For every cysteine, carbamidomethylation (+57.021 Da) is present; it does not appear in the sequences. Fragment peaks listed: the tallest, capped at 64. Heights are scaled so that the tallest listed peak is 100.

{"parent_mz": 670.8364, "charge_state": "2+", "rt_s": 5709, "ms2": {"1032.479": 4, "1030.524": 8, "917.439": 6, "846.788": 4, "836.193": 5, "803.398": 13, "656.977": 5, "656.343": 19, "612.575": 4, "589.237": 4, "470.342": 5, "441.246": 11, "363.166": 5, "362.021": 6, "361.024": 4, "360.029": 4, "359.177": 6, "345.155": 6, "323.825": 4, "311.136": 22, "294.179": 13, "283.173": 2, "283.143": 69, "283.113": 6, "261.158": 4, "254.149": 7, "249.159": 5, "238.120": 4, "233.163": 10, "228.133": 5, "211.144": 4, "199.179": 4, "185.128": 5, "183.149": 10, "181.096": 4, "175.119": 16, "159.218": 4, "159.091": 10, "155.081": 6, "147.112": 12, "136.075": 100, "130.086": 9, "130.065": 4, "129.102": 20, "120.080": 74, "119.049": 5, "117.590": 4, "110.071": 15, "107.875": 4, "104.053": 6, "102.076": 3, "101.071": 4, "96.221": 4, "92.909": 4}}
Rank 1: YFLNFGGTFFK
Posterior probability: 99%
Elemental formula: C69H89N13O15 | Monoisotopic mass: 1339.6601 Da | Mass error: -1.4 ppm | Intensity explained: 66% | Bond coverage: 7 of 10 | Precursor neutral mass: 1339.658 Da | Residues the ladder does not order: Y1-F2, G6-T8
Peak identities:
- y_1, 147.11
- y_2, 294.18
- y_3, 441.25
- y_6, 656.34
- y_7, 803.40
- y_8, 917.44
- y_9, 1030.52
- b_2, 311.14
- y_1-H2O, 129.10
- y_1-NH3, 130.09
- a_2, 283.14
- internal LN, 228.13
- internal FL-CO, 233.16
- internal FL, 261.16
- internal FGGT, 363.17
- imm(F), 120.08
- imm(Y), 136.08

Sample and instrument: Biological source: Nitrospira moscoviensis. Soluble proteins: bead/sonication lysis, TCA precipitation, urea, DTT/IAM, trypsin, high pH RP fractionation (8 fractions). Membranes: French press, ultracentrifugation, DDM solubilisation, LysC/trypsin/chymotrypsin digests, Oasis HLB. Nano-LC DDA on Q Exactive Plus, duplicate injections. Sample conditions: run type: fraction series; strain: M-1; genome: NZ_CP011801.1; material: cells; medium: NOB mineral salts medium with nitrite; setting: membrane bioreactor, steady state; extract: soluble protein fraction, high pH reversed-phase fractionated; fraction: high pH fraction 8. The enzyme used for digestion was trypsin.